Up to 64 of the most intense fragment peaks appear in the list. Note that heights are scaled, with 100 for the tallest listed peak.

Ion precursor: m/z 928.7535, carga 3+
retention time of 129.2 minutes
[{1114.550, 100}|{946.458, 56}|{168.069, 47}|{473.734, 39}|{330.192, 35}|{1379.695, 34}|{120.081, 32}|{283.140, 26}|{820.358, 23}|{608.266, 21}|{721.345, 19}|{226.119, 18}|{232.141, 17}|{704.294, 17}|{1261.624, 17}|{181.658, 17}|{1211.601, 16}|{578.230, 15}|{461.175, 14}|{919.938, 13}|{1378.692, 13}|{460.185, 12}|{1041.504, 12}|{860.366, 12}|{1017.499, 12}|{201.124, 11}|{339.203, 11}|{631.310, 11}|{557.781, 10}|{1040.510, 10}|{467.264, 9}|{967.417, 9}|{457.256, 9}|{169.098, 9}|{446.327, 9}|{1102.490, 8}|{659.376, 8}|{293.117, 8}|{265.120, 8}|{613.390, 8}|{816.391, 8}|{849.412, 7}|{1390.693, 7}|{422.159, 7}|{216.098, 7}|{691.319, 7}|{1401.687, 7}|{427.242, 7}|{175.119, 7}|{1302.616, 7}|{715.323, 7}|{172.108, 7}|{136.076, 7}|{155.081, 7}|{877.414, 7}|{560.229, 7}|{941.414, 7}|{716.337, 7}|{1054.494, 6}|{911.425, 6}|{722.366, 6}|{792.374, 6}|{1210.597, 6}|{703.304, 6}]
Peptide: EYEPGQPGMYELEFPAPQLSSSDGR (prob. 99%)
Mods: none | Mass error: +0.1 ppm | Share of listed intensity explained: 53% | Bond coverage: 12 of 24 | Protein: Conserved alanine and leucine rich protein (Rv2714, I6YA29) | Residues: 12-36 | Organism: Mycobacterium tuberculosis | Precursor neutral mass: 2783.239 Da | Stretches of unproven order: E1-Y2, P4-Q6, P7-E13, S20-D23
Peak assignments: {"y11": 1114.550, "y9": 946.458, "y9++": 473.734, "imm. F": 120.081, "int. PGQ": 283.140, "y6": 608.266, "y7": 721.345, "int. QP": 226.119, "y2": 232.141, "b6": 704.294, "y12": 1261.624, "int. PGMYE": 578.230, "y10": 1017.499, "int. LS": 201.124, "int. PQL": 339.203, "y12++": 631.310, "y11++": 557.781, "int. PA": 169.098, "b2": 293.117, "a2": 265.120, "y8": 849.412, "b3": 422.159, "int. PGMYEL": 691.319, "y1": 175.119, "imm. Y": 136.076, "int. PG": 155.081}

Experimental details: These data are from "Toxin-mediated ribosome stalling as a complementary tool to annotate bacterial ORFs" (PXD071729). Origin (species): Mycobacterium tuberculosis H37Rv. Enzymatic digestion was performed using trypsin. The spectra were recorded on Orbitrap Eclipse.